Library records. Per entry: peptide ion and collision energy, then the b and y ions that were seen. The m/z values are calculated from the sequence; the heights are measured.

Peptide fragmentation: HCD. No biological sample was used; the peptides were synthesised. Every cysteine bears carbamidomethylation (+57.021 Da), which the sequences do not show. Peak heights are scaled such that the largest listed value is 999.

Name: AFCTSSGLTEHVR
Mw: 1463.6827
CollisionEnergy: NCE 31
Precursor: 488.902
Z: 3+
peak_list:
- [175.119, 320, "y1"]
- [206.127, 50, "y3^2+"]
- [219.113, 420, "b2"]
- [274.187, 180, "y2"]
- [321.172, 120, "y5^2+"]
- [377.714, 70, "y6^2+"]
- [379.143, 130, "b3"]
- [406.225, 200, "y7^2+"]
- [411.246, 420, "y3"]
- [449.741, 340, "y8^2+"]
- [493.257, 430, "y9^2+"]
- [540.289, 400, "y4"]
- [543.781, 370, "y10^2+"]
- [623.796, 579, "y11^2+"]
- [641.337, 999, "y5"]
- [697.330, 60, "y12^2+"]
- [754.421, 230, "y6"]
- [811.442, 639, "y7"]
- [898.474, 679, "y8"]
- [985.506, 769, "y9"]
- [1086.554, 130, "y10"]

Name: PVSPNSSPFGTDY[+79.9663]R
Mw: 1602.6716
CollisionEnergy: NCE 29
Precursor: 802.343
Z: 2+
peak_list:
- [175.119, 60, "y1"]
- [197.128, 410, "b2"]
- [284.160, 709, "b3"]
- [418.149, 450, "y2"]
- [533.176, 50, "y3"]
- [660.766, 779, "y11^2+"]
- [669.320, 160, "b7"]
- [691.245, 190, "y5"]
- [704.282, 739, "y12^2+"]
- [838.313, 50, "y6"]
- [935.366, 999, "y7"]
- [1022.398, 280, "y8"]
- [1109.430, 240, "y9"]
- [1186.537, 70, "b12"]
- [1223.473, 200, "y10"]
- [1320.526, 999, "y11"]
- [1407.558, 470, "y12"]

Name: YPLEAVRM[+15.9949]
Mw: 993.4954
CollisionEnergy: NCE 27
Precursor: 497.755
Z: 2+
peak_list:
- [166.053, 40, "y1"]
- [261.123, 160, "b2"]
- [322.154, 30, "y2"]
- [367.697, 20, "y6^2+"]
- [374.207, 40, "b3"]
- [415.232, 20, "b7^2+"]
- [416.223, 999, "y7^2+"]
- [421.223, 50, "y3"]
- [492.260, 180, "y4"]
- [503.250, 40, "b4"]
- [574.287, 10, "b5"]
- [621.302, 350, "y5"]
- [734.387, 410, "y6"]
- [831.439, 150, "y7"]

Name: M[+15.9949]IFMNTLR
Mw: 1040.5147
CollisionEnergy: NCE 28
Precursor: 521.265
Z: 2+
peak_list:
- [175.119, 40, "y1"]
- [261.127, 210, "b2"]
- [288.203, 20, "y2"]
- [389.251, 40, "y3"]
- [391.205, 30, "y6^2+"]
- [408.195, 110, "b3"]
- [503.294, 150, "y4"]
- [634.334, 280, "y5"]
- [781.403, 999, "y6"]
- [894.487, 80, "y7"]

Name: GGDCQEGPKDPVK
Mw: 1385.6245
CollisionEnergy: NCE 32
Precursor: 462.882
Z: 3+
peak_list:
- [115.050, 310, "b2"]
- [147.113, 509, "y1"]
- [230.077, 110, "b3"]
- [246.181, 90, "y2"]
- [342.208, 30, "y6^2+"]
- [343.234, 999, "y3"]
- [370.719, 150, "y7^2+"]
- [435.240, 80, "y8^2+"]
- [458.261, 60, "y4"]
- [499.269, 130, "y9^2+"]
- [522.706, 10, "b10^2+"]
- [579.285, 410, "y10^2+"]
- [586.356, 20, "y5"]
- [636.798, 180, "y11^2+"]
- [683.409, 60, "y6"]
- [740.430, 190, "y7"]
- [869.473, 100, "y8"]
- [1044.405, 20, "b10"]

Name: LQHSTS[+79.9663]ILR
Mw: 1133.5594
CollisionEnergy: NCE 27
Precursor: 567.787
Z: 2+
peak_list:
- [175.119, 100, "y1"]
- [242.150, 250, "b2"]
- [288.203, 40, "y2"]
- [379.209, 220, "b3"]
- [401.287, 60, "y3"]
- [447.216, 669, "y7^2+"]
- [466.241, 40, "b4"]
- [511.245, 70, "y8^2+"]
- [567.289, 200, "b5"]
- [568.285, 999, "y4"]
- [669.333, 30, "y5"]
- [756.365, 160, "y6"]
- [893.424, 290, "y7"]
- [960.455, 20, "b8"]

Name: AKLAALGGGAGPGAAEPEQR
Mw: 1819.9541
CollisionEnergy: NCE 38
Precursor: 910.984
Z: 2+
peak_list:
- [175.119, 180, "y1"]
- [200.139, 260, "b2"]
- [303.178, 440, "y2"]
- [313.223, 290, "b3"]
- [384.261, 270, "b4"]
- [455.298, 160, "b5"]
- [529.273, 919, "y4"]
- [568.382, 100, "b6"]
- [625.403, 20, "b7"]
- [658.315, 70, "y5"]
- [729.353, 140, "y6"]
- [739.446, 10, "b9"]
- [800.390, 70, "y7"]
- [810.483, 30, "b10"]
- [857.411, 50, "y8"]
- [954.464, 300, "y9"]
- [1011.485, 350, "y10"]
- [1082.522, 150, "y11"]
- [1139.544, 180, "y12"]
- [1196.565, 320, "y13"]
- [1253.587, 999, "y14"]
- [1366.671, 430, "y15"]
- [1437.708, 270, "y16"]
- [1508.745, 190, "y17"]
- [1621.829, 50, "y18"]